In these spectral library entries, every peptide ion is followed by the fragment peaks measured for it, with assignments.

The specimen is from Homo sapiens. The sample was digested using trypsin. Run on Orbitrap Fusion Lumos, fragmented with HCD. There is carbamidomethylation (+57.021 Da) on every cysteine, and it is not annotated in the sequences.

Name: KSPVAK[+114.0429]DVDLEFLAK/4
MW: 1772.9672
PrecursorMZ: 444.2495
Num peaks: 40
147.11 5 y1
149.04 13
167.05 4
178.22 5
184.12 2
187.11 3
192.63 3
197.13 2
200.14 2 y2-H2O
201.12 4 y2-NH3
216.13 3 b2
218.15 13 y2
223.06 3
225.04 4
233.16 3
248.16 5
261.16 3
277.12 2
313.19 2 b3
324.99 3
330.13 3 internal-DVD
331.23 7 y3
341.02 46
343.00 2
355.20 2 internal-SPVA
358.17 2
359.03 100
390.20 2 internal-LEF
412.26 5 b4
429.09 16
478.30 11 y4
483.29 2 b5
490.73 2
589.33 3 y5-H2O
607.34 6 y5
643.31 2
720.42 2 y6
835.46 2 y7
839.42 2
1049.55 2 y9
Posterior probability: 99%

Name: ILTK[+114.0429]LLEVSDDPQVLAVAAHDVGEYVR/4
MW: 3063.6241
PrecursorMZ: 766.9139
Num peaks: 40
169.13 12
178.20 7
178.22 100
199.18 20 a2
226.12 12 internal-PQ
227.18 12 b2
326.17 10
570.36 11 b4
575.31 34 y16 3+
643.83 16 y12 2+
683.44 9 b5
700.37 25 y13 2+
739.34 7
749.91 18 y14 2+
798.50 8
814.44 9
837.41 12 y7
838.40 10
862.46 40 y16 2+
919.97 8 y17 2+
920.49 11
925.58 10 b7
947.16 14
974.47 14 y8
977.49 9 y18 2+
977.99 20 y18 2+ 13C
978.51 9
1002.52 10
1021.00 21 y19 2+
1022.01 26
1024.64 10 b8
1045.51 13 y9
1070.54 14 y20 2+
1116.55 23 y10
1215.59 9 y11
1216.60 10 y11 13C
1286.64 9 y12
1399.75 8 y13
1400.73 8
1568.81 12
Posterior probability: 99%